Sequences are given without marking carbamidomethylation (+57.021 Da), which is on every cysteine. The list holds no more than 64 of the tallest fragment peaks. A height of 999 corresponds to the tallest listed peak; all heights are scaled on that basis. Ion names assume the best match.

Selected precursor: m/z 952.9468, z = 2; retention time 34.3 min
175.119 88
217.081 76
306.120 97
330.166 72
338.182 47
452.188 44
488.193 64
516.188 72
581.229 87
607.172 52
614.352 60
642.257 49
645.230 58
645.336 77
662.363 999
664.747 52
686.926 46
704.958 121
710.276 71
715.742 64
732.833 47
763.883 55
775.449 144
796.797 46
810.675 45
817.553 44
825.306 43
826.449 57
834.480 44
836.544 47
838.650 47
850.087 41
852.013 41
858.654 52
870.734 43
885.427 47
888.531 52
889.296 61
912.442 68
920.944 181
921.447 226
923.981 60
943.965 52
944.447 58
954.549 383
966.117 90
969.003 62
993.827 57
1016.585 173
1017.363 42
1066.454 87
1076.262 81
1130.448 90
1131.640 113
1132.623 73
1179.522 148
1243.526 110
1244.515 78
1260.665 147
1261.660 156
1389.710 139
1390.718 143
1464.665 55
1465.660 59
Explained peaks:
| m/z | ion |
|---|---|
| 662.363 | y5 |
| 921.447 | p-CH4SO^2 13C |
| 920.944 | p-CH4SO^2 |
| 1016.585 | y8 |
| 1261.660 | y10 13C |
| 1179.522 | b11-CH4SO |
| 1260.665 | y10 |
| 775.449 | y6 |
| 1390.718 | y11 13C |
| 1389.710 | y11 |
| 1243.526 | b11 |
| 1130.448 | b10 |
| 175.119 | y1 |
| 581.229 | b6-CH4SO |
| 645.336 | y5-NH3 |
| 516.188 | b5 |
| 710.276 | b7-CH4SO |
| 488.193 | a5 |
| 889.296 | b8 |
| 944.447 | p-NH3^2 |
| 645.230 | b6 |
| 763.883 | y12^2 |
| 888.531 | y7 |
| 338.182 | y2 |
| 452.188 | b5-CH4SO |
| 825.306 | b8-CH4SO |
| 1017.363 | b9 |
Proposed peptide: SGM[+15.9949]SHEEDQLIPNLYR
How sure: confident
Calculated mass: 1903.8734 Da | Bonds covered: 9 of 15 | Source protein: Pre-mRNA-processing-splicing factor 8 (PRPF8, Q6P2Q9) | Position in protein: 1355-1370 | Organism: Homo sapiens | Residues the ladder does not order: S1-S4, E7-D8, P12-L14

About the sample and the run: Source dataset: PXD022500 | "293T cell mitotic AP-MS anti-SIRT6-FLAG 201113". Sample from Homo sapiens. Sample details: strain: HEK293T; material: cells; treatment: paclitaxel (mitotic arrest); time: mitosis; medium: DMEM with 10% fetal bovine serum; extract: anti-FLAG immunoprecipitation, in-gel digest. Proteolytic enzyme: trypsin. Acquired on Q Exactive HF with HCD.